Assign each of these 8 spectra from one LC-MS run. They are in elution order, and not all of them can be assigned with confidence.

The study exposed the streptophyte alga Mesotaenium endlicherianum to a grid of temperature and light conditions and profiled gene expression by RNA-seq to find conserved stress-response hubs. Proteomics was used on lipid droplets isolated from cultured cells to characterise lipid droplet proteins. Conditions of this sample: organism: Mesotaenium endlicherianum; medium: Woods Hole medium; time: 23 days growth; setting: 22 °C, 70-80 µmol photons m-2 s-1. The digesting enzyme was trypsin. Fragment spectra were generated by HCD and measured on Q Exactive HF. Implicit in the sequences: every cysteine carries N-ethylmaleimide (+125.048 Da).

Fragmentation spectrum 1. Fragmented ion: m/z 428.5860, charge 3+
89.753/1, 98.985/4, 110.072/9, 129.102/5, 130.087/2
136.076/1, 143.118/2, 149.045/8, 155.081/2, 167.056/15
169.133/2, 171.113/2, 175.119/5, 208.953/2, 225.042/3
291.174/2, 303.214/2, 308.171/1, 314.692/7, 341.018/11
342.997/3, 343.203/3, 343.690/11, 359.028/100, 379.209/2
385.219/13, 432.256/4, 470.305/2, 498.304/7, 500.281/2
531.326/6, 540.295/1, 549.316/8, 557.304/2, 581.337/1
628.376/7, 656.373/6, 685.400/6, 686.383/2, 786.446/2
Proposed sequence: RVEITGPVERK
Assignment confidence: confident, 99%
Other candidates: n/a
Mods: none; Mass error: +0.3 ppm; Residues whose order the peaks leave open: R1-E3, R10-K11
Assigned peaks:
129.102: y1-H2O
130.087: y1-NH3
291.174: b5-H2O++
303.214: y2
314.692: y5++
343.203: y6++
385.219: b3
432.256: y3
470.305: a4
498.304: b4
531.326: y4
581.337: b5-H2O
628.376: y5
656.373: b6
685.400: y6
786.446: y7

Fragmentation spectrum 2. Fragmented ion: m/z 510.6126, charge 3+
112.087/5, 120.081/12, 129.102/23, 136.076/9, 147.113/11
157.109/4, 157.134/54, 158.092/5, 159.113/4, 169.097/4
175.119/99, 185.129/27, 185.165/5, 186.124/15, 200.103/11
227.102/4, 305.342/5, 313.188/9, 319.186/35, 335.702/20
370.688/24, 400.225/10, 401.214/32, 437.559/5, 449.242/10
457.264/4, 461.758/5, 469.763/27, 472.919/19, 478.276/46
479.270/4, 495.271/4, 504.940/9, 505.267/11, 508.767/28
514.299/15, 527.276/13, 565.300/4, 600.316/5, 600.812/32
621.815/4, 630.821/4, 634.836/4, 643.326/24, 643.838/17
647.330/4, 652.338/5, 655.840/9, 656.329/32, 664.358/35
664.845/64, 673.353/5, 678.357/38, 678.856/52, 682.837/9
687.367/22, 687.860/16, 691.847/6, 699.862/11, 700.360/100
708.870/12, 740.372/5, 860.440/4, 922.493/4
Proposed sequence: LAQFDRERIPER
Assignment confidence: confident, 99%
Other candidates: n/a
Mods: none; Mass error: +3.2 ppm; Residues whose order the peaks leave open: F4-D5, P10-E11
Assigned peaks:
112.087: immonium R-NH3
120.081: immonium F
157.109: y1-H2O
157.134: a2
158.092: y1-NH3
175.119: y1
185.129: b2
200.103: int AQ
227.102: int PE
313.188: b3
335.702: y5++
400.225: y6++
401.214: y3
469.763: y7-NH3++
472.919: y11+++
478.276: y7++
504.940: precursor-NH3+++
508.767: b8++
514.299: y4
527.276: y8-NH3++
600.316: y9-H2O++
600.812: y9-NH3++
664.845: y10-NH3++
673.353: y10++
678.357: b11++
678.856: b11++ 13C
699.862: y11-H2O++
700.360: y11-NH3++
708.870: y11++

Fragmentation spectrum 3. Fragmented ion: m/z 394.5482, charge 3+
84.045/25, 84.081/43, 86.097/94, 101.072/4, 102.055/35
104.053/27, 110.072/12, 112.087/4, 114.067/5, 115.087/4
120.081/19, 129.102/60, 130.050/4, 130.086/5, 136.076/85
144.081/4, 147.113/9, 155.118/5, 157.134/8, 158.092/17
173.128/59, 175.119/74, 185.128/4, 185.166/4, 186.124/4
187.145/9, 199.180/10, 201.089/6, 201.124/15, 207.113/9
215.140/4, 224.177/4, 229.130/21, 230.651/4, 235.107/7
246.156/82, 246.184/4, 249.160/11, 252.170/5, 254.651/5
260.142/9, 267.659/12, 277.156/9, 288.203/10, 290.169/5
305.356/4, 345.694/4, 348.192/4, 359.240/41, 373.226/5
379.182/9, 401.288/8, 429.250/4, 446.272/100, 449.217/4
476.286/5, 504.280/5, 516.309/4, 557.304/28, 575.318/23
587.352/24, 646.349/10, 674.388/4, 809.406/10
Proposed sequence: MKLYAESLAR
Assignment confidence: confident, 98%
Other candidates: n/a
Mods: none; Mass error: -3.9 ppm; Residues whose order the peaks leave open: M1-K2
Assigned peaks:
84.045: immonium E-H2O
84.081: immonium K-NH3
86.097: immonium L/I
102.055: immonium E
104.053: immonium M
112.087: immonium R-NH3
136.076: immonium Y
157.134: int LA-CO
158.092: y1-NH3
173.128: int SL-CO
175.119: y1
185.128: int LA
201.089: int AE
201.124: int SL
207.113: int YA-CO
229.130: y2-NH3
235.107: int YA
246.156: y2
249.160: int LY-CO
260.142: b2
277.156: int LY
348.192: int LYA
359.240: y3
373.226: b3
429.250: y4-NH3
446.272: y4
476.286: int KLYA
557.304: y5-H2O
575.318: y5
646.349: y6

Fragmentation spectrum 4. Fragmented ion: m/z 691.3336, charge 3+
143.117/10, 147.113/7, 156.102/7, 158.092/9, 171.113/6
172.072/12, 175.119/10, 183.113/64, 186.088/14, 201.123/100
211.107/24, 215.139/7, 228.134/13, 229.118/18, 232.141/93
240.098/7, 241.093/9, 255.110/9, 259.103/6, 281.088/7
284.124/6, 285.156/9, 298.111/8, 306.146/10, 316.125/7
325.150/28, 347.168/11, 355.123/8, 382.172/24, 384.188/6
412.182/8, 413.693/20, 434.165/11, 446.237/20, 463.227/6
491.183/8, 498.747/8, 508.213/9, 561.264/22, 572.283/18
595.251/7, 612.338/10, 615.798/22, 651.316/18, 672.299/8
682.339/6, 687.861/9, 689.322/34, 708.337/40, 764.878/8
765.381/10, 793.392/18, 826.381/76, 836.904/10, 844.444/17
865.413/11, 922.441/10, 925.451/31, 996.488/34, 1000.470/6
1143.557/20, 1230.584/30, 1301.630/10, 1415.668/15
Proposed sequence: EVNGAGINSSFAVHQDVDGR
Assignment confidence: confident, 99%
Other candidates: n/a
Mods: none; Mass error: +3.4 ppm; Residues whose order the peaks leave open: E1-V2, A5-S9
Assigned peaks:
143.117: int GI-CO
158.092: y1-NH3
171.113: int GI
172.072: int NG
175.119: y1
186.088: int GAG
201.123: a2
211.107: b2-H2O
228.134: int IN
229.118: b2
232.141: y2
285.156: int GIN
306.146: int SFA
325.150: b3-H2O
347.168: y3
382.172: b4-H2O
413.693: y7++
446.237: y4
463.227: y8++
498.747: y9++
561.264: y5
572.283: y10++
615.798: y11++
672.299: y6-NH3
689.322: y6
826.381: y7
836.904: y16++
865.413: y17++
922.441: y18++
925.451: y8
996.488: y9
1143.557: y10
1230.584: y11

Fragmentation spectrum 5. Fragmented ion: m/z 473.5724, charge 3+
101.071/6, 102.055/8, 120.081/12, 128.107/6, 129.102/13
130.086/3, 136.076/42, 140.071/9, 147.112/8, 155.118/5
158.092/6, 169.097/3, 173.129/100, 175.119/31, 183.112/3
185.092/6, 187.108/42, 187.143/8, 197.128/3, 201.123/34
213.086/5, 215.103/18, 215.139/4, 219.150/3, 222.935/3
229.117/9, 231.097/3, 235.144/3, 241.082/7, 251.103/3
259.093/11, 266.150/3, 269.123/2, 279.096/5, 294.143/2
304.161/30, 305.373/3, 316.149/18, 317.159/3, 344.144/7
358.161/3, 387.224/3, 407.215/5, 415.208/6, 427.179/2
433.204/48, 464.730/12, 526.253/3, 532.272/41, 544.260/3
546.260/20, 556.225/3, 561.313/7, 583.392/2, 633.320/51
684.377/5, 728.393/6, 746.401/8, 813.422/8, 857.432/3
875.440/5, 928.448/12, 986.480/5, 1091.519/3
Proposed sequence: TVDVEELTVEER
Assignment confidence: confident, 99%
Other candidates: n/a
Mods: none; Mass error: +1.2 ppm; Residues whose order the peaks leave open: T1-V2, V4-E5
Assigned peaks:
102.055: immonium E
158.092: y1-NH3
173.129: a2
175.119: y1
183.112: b2-H2O
187.108: int VD-CO
187.143: int LT-CO
197.128: int LT-H2O
201.123: b2
215.103: int VD
215.139: int LT
229.117: int VE
231.097: int EE-CO
241.082: int EE-H2O
259.093: int EE
304.161: y2
316.149: b3
344.144: int DVE
358.161: int VEE
433.204: y3
526.253: b5-H2O
532.272: y4
544.260: b5
633.320: y5
728.393: y6-H2O
746.401: y6
857.432: y7-H2O
875.440: y7
986.480: y8-H2O

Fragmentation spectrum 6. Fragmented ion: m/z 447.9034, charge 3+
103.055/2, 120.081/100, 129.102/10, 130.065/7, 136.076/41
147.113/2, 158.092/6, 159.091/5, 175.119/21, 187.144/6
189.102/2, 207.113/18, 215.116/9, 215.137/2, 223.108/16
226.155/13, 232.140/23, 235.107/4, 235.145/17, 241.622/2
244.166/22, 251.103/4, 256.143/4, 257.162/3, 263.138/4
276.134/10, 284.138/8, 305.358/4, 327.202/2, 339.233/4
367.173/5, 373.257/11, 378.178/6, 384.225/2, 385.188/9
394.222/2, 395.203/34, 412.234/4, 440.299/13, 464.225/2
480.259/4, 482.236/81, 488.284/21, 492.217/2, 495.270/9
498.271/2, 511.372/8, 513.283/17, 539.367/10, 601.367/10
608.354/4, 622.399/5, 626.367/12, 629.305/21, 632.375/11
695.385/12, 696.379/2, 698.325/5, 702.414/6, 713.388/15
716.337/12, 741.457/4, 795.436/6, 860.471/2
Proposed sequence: KPWSLTFSYGR
Assignment confidence: confident, 99%
Other candidates: n/a
Mods: none; Mass error: +0.5 ppm; Residues whose order the peaks leave open: K1-P2, S4-T6
Assigned peaks:
120.081: immonium F
136.076: immonium Y
158.092: y1-NH3
159.091: immonium W
175.119: y1
187.144: int LT-CO
207.113: int FS-CO
215.116: y2-NH3
215.137: int LT
223.108: int SY-CO
226.155: b2
232.140: y2
235.107: int FS
241.622: y4++
251.103: int SY
256.143: int PW-CO
284.138: int PW
378.178: y3-NH3
394.222: b3-H2O
395.203: y3
412.234: b3
464.225: y4-H2O
482.236: y4
629.305: y5
695.385: b6-H2O
696.379: b6-NH3
860.471: b7

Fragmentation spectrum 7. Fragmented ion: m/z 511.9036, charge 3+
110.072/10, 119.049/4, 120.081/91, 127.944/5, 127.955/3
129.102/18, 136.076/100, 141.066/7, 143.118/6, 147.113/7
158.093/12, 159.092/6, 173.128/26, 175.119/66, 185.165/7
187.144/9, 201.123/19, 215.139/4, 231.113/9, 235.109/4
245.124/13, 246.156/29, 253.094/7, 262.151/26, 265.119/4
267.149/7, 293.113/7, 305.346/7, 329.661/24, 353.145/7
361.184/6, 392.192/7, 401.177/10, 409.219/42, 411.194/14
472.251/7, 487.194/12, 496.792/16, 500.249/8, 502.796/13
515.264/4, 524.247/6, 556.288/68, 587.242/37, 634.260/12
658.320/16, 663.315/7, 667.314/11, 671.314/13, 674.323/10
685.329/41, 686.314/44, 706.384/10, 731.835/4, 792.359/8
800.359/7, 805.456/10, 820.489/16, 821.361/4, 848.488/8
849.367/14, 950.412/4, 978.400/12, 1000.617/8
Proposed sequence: ADERDVYEFFSR
Assignment confidence: confident, 99%
Other candidates: n/a
Mods: none; Mass error: -0.4 ppm; Residues whose order the peaks leave open: E3-D5
Assigned peaks:
120.081: immonium F
136.076: immonium Y
158.093: y1-NH3
175.119: y1
235.109: int FS
245.124: y2-NH3
262.151: y2
265.119: int YE-CO
293.113: int YE
392.192: y3-NH3
401.177: int DER
409.219: y3
500.249: int ERDV
556.288: y4
587.242: b5
658.320: a6
667.314: y5-H2O
674.323: y10++
685.329: y5
686.314: b6
731.835: y11++
849.367: b7

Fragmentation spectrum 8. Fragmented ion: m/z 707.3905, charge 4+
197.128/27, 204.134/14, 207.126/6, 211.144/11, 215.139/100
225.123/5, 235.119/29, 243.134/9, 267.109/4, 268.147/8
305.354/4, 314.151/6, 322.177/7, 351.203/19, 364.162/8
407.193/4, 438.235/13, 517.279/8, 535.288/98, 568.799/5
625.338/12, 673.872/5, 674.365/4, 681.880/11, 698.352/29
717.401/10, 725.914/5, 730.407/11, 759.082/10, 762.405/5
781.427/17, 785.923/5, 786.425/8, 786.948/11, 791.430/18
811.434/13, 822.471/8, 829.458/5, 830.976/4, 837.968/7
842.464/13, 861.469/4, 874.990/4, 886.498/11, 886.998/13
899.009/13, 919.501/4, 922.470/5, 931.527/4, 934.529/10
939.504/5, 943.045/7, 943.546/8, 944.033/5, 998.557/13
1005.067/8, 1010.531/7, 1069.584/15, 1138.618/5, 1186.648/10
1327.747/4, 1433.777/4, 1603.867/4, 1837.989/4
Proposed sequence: no reliable match